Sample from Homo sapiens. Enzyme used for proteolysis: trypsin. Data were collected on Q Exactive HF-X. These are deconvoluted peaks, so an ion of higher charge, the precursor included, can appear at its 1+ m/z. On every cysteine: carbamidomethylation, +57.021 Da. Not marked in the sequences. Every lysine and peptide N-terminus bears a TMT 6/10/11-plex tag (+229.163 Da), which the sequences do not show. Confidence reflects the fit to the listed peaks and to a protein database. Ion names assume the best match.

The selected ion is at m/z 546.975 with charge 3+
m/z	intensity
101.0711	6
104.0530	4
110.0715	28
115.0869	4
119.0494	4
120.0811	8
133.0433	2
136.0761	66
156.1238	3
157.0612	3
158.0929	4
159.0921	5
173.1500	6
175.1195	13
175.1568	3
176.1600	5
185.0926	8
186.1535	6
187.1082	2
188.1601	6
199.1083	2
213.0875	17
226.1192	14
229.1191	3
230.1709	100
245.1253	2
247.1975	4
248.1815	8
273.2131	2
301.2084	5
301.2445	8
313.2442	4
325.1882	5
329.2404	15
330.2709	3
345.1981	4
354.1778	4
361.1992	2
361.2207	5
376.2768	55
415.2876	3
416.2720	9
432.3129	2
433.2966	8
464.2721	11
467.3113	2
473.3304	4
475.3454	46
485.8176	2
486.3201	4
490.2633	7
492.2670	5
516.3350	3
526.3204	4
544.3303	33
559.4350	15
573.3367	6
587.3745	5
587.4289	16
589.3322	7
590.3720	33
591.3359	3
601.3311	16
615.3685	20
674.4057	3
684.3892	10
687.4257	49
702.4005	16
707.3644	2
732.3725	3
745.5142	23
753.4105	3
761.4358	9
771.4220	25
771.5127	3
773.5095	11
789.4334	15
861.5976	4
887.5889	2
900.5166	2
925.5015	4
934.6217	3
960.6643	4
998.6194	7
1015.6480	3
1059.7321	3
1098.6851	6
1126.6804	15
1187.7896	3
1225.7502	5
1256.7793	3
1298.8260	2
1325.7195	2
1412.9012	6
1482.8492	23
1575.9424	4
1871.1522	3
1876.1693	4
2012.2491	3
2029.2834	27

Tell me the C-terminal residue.
K, lysine.

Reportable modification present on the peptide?
No modifications to list.

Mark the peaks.
- 101.0711: imm(Q)
- 136.0761: imm(Y)
- 185.0926: internal-PD-CO
- 213.0875: internal-PD
- 230.1709: whole tag
- 301.2445: a1
- 329.2404: b1
- 376.2768: y1
- 416.2720: b2
- 475.3454: y2
- 516.3350: a3
- 526.3204: b3-H2O
- 544.3303: b3
- 587.3745: a4
- 590.3720: y3
- 615.3685: b4
- 674.4057: a5
- 684.3892: b5-H2O
- 687.4257: y4
- 702.4005: b5
- 761.4358: a6
- 771.4220: b6-H2O
- 789.4334: b6

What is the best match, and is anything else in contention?
VSQASSYPDVK, very high

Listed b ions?
b1, b2, b3, b4, b5 and b6.